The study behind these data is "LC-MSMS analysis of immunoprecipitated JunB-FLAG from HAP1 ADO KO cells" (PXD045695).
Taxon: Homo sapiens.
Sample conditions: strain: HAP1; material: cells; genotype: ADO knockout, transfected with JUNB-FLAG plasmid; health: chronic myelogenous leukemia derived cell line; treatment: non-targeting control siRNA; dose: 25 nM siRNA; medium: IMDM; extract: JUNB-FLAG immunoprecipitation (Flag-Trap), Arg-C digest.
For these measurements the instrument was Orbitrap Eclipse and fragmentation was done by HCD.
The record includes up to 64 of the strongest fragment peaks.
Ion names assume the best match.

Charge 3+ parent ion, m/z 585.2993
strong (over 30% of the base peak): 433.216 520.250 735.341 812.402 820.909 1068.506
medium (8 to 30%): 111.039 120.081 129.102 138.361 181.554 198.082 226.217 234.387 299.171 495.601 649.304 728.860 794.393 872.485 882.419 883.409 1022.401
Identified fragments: y4+ 433.216, y5+ +S 520.250, y7+ +SQ 735.341, y8+ +F 882.419, y10+ +SV 1068.506, y16++ 820.909, b3+ +IGQ 299.171, b9+ 872.485, y16-NH3++ 812.402, immonium F 120.081
Suggested sequence: IGQTGTKSVFSQSGNSR (strong, 90%)
Mods: none; Error: +0.3 ppm; Matched intensity: 63%; Bonds covered: 7 of 16; Protein match: Cell division cycle protein 27 homolog (CDC27, P30260); Location: 324-340